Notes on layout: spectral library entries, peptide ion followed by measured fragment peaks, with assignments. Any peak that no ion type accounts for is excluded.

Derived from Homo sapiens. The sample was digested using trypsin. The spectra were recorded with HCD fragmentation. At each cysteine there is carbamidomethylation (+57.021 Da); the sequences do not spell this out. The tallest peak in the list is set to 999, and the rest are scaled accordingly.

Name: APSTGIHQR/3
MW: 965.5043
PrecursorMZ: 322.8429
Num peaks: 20
110.072 183 imm(H)
141.103 152 a(2)
157.097 93 int(PS-CO)
161.092 176 int(ST-CO)
175.119 366 y(1)
185.092 115 int(PS)
189.087 105 int(ST)
220.622 474 y(3)++
299.163 864 y(8)+++
303.177 535 y(2)
305.674 164 y(5)++
356.199 486 y(6)++
390.709 160 y(7)-H2O++
399.716 649 y(7)++
440.236 998 y(3)
448.234 120 y(8)++
593.313 153 y(5)-NH3
610.343 999 y(5)
711.392 185 y(6)
798.419 135 y(7)
Certainty: very strong, 99%

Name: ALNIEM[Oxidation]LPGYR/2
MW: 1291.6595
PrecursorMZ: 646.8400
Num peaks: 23
136.076 410 imm(Y)
157.134 646 a(2)
158.092 45 y(1)-NH3
175.119 284 y(1)
183.149 46 int(LP-CO)
185.129 324 b(2)
200.140 395 int(LN-CO)
211.144 262 int(LP)
215.140 63 int(IE-CO)
228.135 181 int(LN)
243.135 34 int(IE)
299.172 455 b(3)
475.231 208 y(4)-NH3
492.257 999 y(4)
605.343 203 y(5)
688.375 278 y(6)-CH4SO
752.378 380 y(6)
817.422 466 y(7)-CH4SO
881.423 519 y(7)
930.506 139 y(8)-CH4SO
994.510 153 y(8)
1044.548 172 y(9)-CH4SO
1108.554 177 y(9)
Certainty: very strong, 99%